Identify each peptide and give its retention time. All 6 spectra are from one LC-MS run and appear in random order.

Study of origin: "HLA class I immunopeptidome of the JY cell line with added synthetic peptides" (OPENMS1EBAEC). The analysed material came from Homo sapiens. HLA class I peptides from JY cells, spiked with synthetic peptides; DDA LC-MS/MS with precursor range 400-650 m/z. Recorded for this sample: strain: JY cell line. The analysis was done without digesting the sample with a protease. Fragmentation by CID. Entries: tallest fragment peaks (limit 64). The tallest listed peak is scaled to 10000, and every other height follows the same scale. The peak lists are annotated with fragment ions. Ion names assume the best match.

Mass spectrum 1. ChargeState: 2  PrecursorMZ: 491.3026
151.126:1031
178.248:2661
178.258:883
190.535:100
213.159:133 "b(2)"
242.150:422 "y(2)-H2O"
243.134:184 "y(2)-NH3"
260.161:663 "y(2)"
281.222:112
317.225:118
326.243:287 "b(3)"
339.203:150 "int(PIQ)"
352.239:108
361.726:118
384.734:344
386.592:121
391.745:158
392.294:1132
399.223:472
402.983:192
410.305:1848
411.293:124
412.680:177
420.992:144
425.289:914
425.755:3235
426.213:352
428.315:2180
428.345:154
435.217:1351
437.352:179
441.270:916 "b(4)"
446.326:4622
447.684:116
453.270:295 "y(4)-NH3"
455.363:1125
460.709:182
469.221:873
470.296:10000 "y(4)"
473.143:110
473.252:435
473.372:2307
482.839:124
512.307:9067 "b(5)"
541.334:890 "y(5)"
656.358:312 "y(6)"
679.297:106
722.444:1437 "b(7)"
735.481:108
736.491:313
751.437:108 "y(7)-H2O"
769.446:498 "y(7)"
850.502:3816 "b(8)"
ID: VLLDAPIQL (very high, 99%)
RT (min): 81.9

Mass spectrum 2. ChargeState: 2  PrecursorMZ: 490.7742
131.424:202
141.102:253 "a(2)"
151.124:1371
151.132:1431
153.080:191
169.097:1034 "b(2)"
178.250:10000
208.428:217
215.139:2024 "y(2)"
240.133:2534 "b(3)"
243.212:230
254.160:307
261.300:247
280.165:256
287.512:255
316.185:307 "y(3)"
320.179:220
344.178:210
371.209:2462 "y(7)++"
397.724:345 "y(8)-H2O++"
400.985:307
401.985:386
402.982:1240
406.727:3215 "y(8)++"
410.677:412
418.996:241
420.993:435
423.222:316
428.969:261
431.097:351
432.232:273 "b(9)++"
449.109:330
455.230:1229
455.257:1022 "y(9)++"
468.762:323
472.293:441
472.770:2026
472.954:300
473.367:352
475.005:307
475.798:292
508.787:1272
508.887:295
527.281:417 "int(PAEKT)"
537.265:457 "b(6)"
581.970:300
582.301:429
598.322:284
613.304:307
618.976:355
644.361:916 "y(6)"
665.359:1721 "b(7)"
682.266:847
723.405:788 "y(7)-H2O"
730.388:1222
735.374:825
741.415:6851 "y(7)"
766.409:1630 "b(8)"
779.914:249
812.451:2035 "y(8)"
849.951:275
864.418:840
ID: APAPAEKTPV (very high, 99%)
RT (min): 25.6

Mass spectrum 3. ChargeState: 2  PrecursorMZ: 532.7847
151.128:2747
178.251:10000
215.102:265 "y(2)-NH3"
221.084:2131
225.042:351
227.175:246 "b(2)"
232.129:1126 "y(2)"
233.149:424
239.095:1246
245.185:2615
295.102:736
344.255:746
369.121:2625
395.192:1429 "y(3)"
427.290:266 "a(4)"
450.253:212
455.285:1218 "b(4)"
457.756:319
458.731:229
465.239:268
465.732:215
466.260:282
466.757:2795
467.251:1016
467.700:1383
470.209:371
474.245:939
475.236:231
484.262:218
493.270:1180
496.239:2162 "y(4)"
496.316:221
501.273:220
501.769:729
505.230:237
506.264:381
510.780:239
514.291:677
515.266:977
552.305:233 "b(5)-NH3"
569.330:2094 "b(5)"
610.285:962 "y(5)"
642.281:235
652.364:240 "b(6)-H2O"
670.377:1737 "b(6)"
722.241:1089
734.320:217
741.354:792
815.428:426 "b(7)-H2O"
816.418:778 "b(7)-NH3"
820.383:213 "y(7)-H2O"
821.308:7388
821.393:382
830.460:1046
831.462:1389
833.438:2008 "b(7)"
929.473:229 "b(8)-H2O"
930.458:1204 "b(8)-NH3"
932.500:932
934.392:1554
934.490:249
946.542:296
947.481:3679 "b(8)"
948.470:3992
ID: ILDLNTYNV (very high, 99%)
RT (min): 69.1

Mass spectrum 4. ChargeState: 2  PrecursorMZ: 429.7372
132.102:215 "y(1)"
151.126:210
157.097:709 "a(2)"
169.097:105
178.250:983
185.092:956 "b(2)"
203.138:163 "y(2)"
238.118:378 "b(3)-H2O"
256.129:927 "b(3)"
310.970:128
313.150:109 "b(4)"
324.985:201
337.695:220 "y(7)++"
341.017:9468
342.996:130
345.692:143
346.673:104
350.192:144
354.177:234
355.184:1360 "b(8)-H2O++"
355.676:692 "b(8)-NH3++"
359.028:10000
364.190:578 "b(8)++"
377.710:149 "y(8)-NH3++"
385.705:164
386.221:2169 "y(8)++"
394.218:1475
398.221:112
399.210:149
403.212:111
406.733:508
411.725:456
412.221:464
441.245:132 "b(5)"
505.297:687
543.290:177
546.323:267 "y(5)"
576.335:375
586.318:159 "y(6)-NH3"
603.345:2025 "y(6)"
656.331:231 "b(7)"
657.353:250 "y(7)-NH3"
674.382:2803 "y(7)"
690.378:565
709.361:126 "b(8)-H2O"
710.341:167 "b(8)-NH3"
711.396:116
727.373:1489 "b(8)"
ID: SPAGKTNAL (very high, 99%)
RT (min): 16.1

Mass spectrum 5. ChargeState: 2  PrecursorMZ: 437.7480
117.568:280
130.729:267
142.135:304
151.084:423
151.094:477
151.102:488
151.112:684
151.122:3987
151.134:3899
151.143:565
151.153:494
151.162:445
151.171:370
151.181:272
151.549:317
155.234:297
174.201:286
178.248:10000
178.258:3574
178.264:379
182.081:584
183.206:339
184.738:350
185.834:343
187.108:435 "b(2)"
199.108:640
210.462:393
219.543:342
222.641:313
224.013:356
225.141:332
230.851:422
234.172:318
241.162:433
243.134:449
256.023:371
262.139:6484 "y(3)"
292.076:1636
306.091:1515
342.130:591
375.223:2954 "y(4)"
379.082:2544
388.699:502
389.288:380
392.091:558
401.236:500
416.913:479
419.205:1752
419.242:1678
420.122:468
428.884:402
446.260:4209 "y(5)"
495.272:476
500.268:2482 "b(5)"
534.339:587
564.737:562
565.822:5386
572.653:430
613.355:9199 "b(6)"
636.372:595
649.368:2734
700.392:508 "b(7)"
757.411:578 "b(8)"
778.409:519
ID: SVLEALSGV (very high, 98%)
RT (min): 70.4

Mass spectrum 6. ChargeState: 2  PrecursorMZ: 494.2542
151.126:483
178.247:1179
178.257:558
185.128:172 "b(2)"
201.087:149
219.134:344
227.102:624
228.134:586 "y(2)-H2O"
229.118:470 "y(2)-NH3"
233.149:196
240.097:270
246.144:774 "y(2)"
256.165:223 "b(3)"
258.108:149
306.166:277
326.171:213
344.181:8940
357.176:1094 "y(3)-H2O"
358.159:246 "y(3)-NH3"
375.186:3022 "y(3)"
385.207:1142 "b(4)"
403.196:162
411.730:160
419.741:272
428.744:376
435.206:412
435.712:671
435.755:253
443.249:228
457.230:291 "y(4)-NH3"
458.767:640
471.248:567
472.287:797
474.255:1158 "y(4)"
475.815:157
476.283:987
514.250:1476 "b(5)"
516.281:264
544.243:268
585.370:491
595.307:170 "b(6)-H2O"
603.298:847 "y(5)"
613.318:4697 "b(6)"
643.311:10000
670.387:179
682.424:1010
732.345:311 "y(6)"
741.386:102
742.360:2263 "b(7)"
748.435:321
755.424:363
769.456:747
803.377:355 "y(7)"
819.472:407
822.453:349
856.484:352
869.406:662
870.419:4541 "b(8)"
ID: ALAEEVEQV (very high, 99%)
Likely co-fragmented peptide: LVRDVVSSL, charge 2, m/z 494.30; its peaks: 219.134 -> y(2), 306.166 -> y(3), 682.424 -> b(6), 769.456 -> b(7), 856.484 -> b(8)
RT (min): 49.2